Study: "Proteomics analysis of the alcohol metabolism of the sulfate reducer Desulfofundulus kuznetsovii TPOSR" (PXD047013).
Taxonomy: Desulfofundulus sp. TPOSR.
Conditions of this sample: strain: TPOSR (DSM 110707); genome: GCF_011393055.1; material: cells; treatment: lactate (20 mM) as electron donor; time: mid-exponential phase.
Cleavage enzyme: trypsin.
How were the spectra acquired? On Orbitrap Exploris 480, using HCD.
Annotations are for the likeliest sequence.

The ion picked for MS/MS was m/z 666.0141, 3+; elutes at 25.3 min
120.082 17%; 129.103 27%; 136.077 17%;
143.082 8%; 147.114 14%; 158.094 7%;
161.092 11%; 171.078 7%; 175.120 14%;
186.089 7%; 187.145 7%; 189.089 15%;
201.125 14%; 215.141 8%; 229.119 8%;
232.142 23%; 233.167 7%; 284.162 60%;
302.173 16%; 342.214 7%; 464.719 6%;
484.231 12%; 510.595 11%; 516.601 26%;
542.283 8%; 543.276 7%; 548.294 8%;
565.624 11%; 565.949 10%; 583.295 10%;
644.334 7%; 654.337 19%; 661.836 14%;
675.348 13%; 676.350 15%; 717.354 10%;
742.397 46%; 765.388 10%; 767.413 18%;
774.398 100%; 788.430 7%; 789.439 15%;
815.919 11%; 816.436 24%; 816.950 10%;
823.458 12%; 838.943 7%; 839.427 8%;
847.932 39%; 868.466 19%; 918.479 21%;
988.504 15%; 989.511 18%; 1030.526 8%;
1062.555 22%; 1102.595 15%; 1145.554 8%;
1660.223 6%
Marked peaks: 774.398 y14(2+); 284.162 b3-H2O; 742.397 y14-CH4SO(2+); 847.932 y15(2+); 816.436 b15-H2O(2+); 232.142 y2; 1062.555 y10; 654.337 y6; 868.466 y8; 767.413 y7; 120.082 immonium F; 302.173 b3; 189.089 b2; 988.504 y9-NH3; 661.836 y12(2+); 175.120 y1; 484.231 y4; 161.092 a2; 565.624 y15(3+); 765.388 y14-H2O(2+); 583.295 y5; 717.354 y13-NH3(2+); 839.427 y15-NH3(2+); 215.141 TI internal; 158.094 y1-NH3; 171.078 b2-H2O; 187.145 TI-CO internal
Rank 1: STIFPQM[+15.9949]IGHTLAVHDGR, probability 0.45; or STIFPQM[+15.9949]IGHTIAVHDGR, probability 0.45
These differ only by I and L, which have the same mass.
Neutral mass: 1995.020 Da